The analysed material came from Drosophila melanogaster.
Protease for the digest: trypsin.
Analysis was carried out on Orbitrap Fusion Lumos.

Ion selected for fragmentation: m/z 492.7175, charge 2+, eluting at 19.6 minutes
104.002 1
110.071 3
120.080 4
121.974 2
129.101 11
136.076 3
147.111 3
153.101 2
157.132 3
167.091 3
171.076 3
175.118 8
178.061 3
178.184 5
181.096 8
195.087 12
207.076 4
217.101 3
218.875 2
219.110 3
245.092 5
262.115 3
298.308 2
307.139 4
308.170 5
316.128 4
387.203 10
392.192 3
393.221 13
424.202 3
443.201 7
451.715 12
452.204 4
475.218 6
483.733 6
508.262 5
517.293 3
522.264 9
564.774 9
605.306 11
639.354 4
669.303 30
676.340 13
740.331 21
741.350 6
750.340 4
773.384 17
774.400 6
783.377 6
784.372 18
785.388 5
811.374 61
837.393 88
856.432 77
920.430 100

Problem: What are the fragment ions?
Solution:
* 175.118 = y1 +R
* 393.221 = y3 +FA
* 522.264 = y4 +E
* 669.303 = y5 +M(ox)
* 740.331 = y6 +A
* 837.393 = y7 +P
* 245.092 = b2 +M(ox)P
* 316.128 = b3 +A
* 676.340 = y6-CH4SO
* 773.384 = y7-CH4SO
* 181.096 = b2-CH4SO
* 217.101 = a2
* 120.080 = imm F

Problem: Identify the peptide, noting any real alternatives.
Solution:
1. M(ox)PAM(ox)EFAR (99%)

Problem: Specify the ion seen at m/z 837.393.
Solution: m/z: 837.393 | Ion: y7 | Description: the last 7 residues (PAMEFAR), charge 1+

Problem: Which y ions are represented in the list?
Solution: y1, y3, y4, y5, y6 and y7.